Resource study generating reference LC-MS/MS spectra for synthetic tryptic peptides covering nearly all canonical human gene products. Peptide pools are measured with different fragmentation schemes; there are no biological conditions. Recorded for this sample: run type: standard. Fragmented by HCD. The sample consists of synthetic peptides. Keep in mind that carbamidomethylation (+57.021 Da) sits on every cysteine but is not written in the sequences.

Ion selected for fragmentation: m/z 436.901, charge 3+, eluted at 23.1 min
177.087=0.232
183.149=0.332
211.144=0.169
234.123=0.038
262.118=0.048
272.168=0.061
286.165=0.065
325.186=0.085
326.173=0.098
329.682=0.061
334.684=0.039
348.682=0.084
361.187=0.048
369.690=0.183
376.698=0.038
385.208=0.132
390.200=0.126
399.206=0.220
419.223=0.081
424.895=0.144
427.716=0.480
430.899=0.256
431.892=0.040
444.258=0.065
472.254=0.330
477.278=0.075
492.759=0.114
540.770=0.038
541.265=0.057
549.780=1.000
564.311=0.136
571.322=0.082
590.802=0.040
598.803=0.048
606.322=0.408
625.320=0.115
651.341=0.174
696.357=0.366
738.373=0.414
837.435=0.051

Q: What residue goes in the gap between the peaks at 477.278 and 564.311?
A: The distance between the peaks is 87.033, which fits the residue mass of serine (S), 87.032.

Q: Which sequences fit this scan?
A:
1) PINFVSSSSRSK (prob. 0.99)

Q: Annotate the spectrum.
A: 183.149 -> a2, 211.144 -> b2, 234.123 -> int(NF-CO), 262.118 -> int(NF), 325.186 -> b3, 326.173 -> y6^2, 361.187 -> int(NFV), 369.690 -> y7^2, 419.223 -> y8^2, 430.899 -> parent-H2O^3, 444.258 -> a4, 472.254 -> b4, 477.278 -> y4, 492.759 -> y9^2, 540.770 -> y10-H2O^2, 541.265 -> y10-NH3^2, 549.780 -> y10^2, 564.311 -> y5, 571.322 -> b5, 606.322 -> y11^2, 651.341 -> y6, 738.373 -> y7, 837.435 -> y8

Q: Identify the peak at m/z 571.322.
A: The signal at m/z 571.322 corresponds to b5, namely the first 5 residues (PINFV), charge 1+.

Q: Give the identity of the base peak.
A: What appears at m/z 549.780 is y10^2, namely the last 10 residues (NFVSSSSRSK), charge 2+.